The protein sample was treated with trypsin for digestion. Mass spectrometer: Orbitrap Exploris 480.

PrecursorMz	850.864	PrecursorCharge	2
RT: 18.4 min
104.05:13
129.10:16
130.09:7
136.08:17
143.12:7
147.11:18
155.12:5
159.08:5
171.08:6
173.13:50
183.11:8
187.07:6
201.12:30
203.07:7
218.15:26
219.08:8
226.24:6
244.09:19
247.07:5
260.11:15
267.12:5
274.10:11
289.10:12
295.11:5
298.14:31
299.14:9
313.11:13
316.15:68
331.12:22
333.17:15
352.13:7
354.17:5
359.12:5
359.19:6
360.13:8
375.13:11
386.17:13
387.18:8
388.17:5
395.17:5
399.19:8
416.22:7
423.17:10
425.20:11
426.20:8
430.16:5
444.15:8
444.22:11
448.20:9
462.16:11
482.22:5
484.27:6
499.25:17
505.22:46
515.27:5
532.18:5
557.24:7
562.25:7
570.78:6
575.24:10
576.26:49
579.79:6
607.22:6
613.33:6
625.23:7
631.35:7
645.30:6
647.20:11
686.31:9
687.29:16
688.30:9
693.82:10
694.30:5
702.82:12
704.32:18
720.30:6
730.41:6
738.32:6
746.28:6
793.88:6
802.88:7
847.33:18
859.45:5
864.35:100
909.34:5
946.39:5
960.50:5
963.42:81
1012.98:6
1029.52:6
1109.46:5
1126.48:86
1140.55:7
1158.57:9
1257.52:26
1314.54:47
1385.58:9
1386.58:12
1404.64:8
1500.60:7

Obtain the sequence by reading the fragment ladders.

Precursor: m/z 850.864; charge: 2+; neutral mass: 1699.713 Da.

The y ladder begins at 19.018 (water plus a proton) and is read from the C-terminus:
y1 147.11: +128.09 = K
y2 218.15: +71.04 = A
y3 333.17: +115.02 = D
y4 448.20: +115.03 = D
y5 505.22: +57.02 = G
y6 576.26: +71.04 = A
y7 704.32: +128.06 = Q
y8 864.35: +160.03 = C(+57.02)
y9 963.42: +99.07 = V
y10 1126.48: +163.06 = Y
y11 1257.52: +131.04 = M
y12 1314.54: +57.02 = G
y13 1385.58: +71.04 = A
y14 1500.60: +115.02 = D
MH+ minus the last y ion: 200.12 = a mass that would fit L/I + S, or T + V

Starting from a proton (1.007), the b series reads from the N-terminus:
b2 201.12: +200.11 = a mass that would fit L/I + S, or T + V
b3 316.15: +115.03 = D
b4 387.18: +71.03 = A
b6 575.24: +188.06 = a mass that would fit G + M, or S + T
b7 738.32: +163.08 = Y

The steps fix [200.11]DAGMYVC[Carbamidomethyl]QAGDDAK, where a mass stands for residues that they leave open.

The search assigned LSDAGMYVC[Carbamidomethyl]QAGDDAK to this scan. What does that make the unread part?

200.11: LS, 200.116 by calculation
Whole peptide: calculated 1699.718 Da, measured 1699.713.

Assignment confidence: very strong
Identified fragments:
147.11  y1
218.15  y2
333.17  y3
448.20  y4
505.22  y5
576.26  y6
704.32  y7
864.35  y8
963.42  y9
1126.48  y10
1257.52  y11
1314.54  y12
1385.58  y13
1500.60  y14
201.12  b2
316.15  b3
387.18  b4
575.24  b6
738.32  b7
129.10  y1-H2O
130.09  y1-NH3
686.31  y7-H2O
687.29  y7-NH3
847.33  y8-NH3
946.39  y9-NH3
1109.46  y10-NH3
183.11  b2-H2O
298.14  b3-H2O
426.20  b5-H2O
557.24  b6-H2O
720.30  b7-H2O
173.13  a2
359.19  a4
159.08  int(DA-CO)
187.07  int(DA)
203.07  int(SD)
244.09  int(DAG)
260.11  int(VC[Carbamidomethyl])
274.10  int(SDA)
289.10  int(C[Carbamidomethyl]Q)
331.12  int(SDAG)
352.13  int(GMY)
359.12  int(AGDD)
360.13  int(C[Carbamidomethyl]QA)
375.13  int(DAGM)
388.17  int(VC[Carbamidomethyl]Q)
423.17  int(YVC[Carbamidomethyl])
104.05  imm. M
136.08  imm. Y
1386.58  y13+i